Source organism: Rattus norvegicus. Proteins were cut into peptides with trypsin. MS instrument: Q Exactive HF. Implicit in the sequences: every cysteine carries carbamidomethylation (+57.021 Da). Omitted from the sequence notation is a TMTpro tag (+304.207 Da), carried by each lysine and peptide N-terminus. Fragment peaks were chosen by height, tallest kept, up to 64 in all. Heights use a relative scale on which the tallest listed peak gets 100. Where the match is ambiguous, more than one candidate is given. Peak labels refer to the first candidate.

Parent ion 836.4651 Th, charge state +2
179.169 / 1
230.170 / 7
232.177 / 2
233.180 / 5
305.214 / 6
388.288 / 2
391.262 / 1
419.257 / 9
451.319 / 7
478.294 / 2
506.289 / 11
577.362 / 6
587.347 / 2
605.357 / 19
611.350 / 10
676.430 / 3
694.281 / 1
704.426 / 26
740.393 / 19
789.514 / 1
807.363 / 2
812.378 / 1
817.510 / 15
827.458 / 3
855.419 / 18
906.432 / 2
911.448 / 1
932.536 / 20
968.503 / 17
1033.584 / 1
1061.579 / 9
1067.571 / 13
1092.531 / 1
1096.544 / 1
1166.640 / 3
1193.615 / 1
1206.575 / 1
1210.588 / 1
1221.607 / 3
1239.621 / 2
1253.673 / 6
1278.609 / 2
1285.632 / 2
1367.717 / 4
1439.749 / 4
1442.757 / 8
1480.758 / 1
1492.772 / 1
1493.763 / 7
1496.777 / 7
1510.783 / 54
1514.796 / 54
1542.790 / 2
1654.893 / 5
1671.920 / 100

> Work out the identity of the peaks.
y1 = 451.32, y2 = 611.35, y3 = 740.39, y4 = 855.42, y5 = 968.50, y6 = 1067.57, y7 = 1166.64, y8 = 1253.67, b1 = 419.26, b2 = 506.29, b3 = 605.36, b4 = 704.43, b5 = 817.51, b6 = 932.54, b7 = 1061.58, b8 = 1221.61, b3-18 = 587.35, a1 = 391.26, a2 = 478.29, a3 = 577.36, a4 = 676.43, a5 = 789.51, a7 = 1033.58, a8 = 1193.62, p-18^2+ = 827.46, p = 1671.92, whole tag = 305.21

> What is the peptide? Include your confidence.
NSVVIDECK
Assignment confidence: 99%

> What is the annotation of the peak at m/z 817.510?
For m/z 817.510, the assignment is b5: the first 5 residues (NSVVI), charge 1+.

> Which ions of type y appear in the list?
y1, y2, y3, y4, y5, y6, y7 and y8.